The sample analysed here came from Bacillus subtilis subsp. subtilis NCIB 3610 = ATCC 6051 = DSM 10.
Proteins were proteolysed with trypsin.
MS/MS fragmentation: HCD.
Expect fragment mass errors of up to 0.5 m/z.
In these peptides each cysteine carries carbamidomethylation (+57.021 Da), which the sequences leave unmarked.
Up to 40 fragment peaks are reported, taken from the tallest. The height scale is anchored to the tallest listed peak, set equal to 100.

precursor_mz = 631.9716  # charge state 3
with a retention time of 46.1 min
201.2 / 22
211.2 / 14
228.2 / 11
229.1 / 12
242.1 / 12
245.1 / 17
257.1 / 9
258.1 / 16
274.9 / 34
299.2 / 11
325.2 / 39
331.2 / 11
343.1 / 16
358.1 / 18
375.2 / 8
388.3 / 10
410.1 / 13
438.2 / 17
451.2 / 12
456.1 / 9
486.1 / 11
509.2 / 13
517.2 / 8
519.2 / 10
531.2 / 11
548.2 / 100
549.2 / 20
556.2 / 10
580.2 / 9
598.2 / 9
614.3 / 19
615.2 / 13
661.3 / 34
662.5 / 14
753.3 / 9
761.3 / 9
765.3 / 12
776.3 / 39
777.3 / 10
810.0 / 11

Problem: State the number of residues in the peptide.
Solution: Residue count: 16.

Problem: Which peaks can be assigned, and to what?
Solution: 229.1: b2+, 274.9: y4++, 331.2: y5++, 343.1: b3+, 438.2: b4-H2O+, 451.2: y3+, 456.1: b4+, 509.2: b5-H2O+, 531.2: y4-NH3+, 548.2: y4+, 549.2: y4+ M+1, 580.2: b6-H2O+, 598.2: b6+, 661.3: y5+, 761.3: b7+, 776.3: y6+ or y13++

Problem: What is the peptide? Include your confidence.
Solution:
1. EVNLAAYDNQDLPFER 0.99

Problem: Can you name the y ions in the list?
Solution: y3, y4 and y5.

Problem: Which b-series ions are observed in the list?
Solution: b2, b3, b4, b6 and b7.

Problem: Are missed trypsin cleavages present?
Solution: The peptide contains none.

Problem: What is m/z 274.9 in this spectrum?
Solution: The m/z 274.9 peak is y4++, meaning the last 4 residues (PFER), charge 2+.